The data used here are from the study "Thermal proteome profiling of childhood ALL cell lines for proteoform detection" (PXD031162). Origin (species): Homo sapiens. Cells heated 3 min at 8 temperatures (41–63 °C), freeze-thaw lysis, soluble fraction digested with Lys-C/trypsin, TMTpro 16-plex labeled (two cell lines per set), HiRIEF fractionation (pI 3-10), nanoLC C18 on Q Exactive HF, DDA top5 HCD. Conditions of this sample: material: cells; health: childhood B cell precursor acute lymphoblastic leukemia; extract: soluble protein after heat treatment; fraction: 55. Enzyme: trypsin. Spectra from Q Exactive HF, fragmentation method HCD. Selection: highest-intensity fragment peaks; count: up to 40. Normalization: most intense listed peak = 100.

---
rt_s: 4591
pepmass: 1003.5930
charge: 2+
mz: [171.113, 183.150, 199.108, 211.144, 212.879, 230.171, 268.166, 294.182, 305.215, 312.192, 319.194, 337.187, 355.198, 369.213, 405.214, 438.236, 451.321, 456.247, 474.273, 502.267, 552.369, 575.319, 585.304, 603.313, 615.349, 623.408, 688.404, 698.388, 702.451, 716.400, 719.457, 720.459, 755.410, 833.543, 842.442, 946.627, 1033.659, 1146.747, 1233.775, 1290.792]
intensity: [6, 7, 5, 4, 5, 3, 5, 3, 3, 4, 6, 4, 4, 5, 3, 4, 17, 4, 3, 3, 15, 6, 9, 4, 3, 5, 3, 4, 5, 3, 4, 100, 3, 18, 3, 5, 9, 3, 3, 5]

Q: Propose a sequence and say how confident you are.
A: TPIGSFLGSLSLLPATK(tmtpro)
Probability: 90%

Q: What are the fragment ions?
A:
  451.321 y1
  552.369 y2
  623.408 y3
  720.459 y4
  833.543 y5
  946.627 y6
  1033.659 y7
  1146.747 y8
  1233.775 y9
  1290.792 y10
  702.451 y11++
  199.108 b2
  312.192 b3
  369.213 b4
  456.247 b5
  603.313 b6
  716.400 b7
  294.182 b3-H2O
  438.236 b5-H2O
  585.304 b6-H2O
  698.388 b7-H2O
  755.410 b8-H2O
  842.442 b9-H2O
  171.113 a2
  575.319 a6
  688.404 a7
  183.150 internal PI-CO
  211.144 internal PI
  268.166 internal PIG
  355.198 internal PIGS
  405.214 internal IGSF
  502.267 internal PIGSF
  615.349 internal PIGSFL
  305.215 tag ion

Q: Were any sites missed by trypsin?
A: Zero missed sites.

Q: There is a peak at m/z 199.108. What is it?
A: The peak at m/z 199.108 is assigned to b2, which represents the first 2 residues (TP), charge 1+.

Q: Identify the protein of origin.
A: Acetyl-CoA acetyltransferase, mitochondrial (ACAT1, P24752), residues 50 to 66.